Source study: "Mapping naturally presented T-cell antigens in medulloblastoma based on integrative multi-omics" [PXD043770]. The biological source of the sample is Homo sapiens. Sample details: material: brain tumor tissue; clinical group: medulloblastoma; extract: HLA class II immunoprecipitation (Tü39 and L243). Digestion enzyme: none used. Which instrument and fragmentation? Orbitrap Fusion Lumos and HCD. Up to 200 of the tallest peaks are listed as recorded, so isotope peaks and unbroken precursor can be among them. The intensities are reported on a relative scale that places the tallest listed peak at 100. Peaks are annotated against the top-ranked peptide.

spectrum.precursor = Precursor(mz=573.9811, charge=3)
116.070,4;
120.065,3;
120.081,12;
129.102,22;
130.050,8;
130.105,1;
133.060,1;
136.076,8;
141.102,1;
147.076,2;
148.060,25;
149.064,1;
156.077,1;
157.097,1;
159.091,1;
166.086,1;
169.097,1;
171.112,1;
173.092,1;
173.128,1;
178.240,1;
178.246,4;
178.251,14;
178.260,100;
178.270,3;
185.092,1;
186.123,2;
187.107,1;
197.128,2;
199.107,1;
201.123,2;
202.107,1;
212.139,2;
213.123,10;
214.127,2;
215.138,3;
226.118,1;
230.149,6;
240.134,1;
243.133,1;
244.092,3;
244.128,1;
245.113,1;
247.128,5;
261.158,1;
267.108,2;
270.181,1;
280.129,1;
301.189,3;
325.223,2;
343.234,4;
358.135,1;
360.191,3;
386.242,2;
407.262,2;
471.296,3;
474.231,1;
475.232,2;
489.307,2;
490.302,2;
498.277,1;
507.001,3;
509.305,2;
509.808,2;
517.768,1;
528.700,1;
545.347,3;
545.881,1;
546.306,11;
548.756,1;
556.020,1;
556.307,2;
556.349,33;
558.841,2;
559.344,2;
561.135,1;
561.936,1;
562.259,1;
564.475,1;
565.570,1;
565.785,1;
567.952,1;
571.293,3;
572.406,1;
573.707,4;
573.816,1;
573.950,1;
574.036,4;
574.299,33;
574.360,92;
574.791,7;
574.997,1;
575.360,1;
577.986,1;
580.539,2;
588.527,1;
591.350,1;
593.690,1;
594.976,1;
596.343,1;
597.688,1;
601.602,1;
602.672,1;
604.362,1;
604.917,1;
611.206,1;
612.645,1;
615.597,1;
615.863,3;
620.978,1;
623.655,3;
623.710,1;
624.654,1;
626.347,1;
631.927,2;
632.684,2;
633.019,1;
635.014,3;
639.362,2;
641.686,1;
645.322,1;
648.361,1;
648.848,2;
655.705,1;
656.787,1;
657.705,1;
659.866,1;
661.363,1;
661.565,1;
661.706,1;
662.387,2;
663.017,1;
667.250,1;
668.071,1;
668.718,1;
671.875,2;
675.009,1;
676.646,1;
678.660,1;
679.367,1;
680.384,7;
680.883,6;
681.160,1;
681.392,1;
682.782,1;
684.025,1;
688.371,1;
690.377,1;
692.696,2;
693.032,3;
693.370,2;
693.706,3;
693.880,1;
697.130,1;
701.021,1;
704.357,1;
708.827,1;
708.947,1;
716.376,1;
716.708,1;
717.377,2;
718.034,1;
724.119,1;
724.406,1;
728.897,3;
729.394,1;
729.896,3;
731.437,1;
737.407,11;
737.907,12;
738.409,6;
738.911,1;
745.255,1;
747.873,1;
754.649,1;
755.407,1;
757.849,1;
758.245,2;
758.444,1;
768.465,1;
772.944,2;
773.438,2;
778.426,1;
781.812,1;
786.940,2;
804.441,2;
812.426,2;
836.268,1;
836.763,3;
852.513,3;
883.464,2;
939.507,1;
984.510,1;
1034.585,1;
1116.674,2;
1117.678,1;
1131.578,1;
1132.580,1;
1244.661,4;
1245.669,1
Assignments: 148.060 y1 | 120.081 imm F | 737.907 b13^2 13C | 737.407 b13^2 | 213.123 b2-NH3 | 130.050 y1-H2O | 680.384 b12^2 | 230.149 b2 | 680.883 b12^2 13C | 738.409 b13^2 13C2 | 247.128 y2 | 343.234 b3 | 728.897 b13-NH3^2 | 615.863 b11^2 | 558.841 b10^2 | 786.940 b14^2 | 1116.674 b10 | 325.223 b3-H2O | 671.875 b12-NH3^2 | 559.344 b10^2 13C | 212.139 b2-H2O | 509.808 b9^2 13C | 662.387 b6 | 490.302 b4 | 214.127 b2-NH3 13C | 509.305 b9^2 | 358.135 internal NEN | 738.911 b13^2 13C3 | 729.394 b13-NH3^2 13C | 778.426 b14-NH3^2 | 1117.678 b10 13C | 149.064 y1 13C | 591.350 b5
Peptide: TKLFTAKLNVNENVE - 99%
Modifications: none
Theoretical neutral mass: 1718.9203 Da
From protein: Receptor-type tyrosine-protein phosphatase C (PTPRC, P08575)
Protein's organism: Homo sapiens
Neutral mass: 1718.921 Da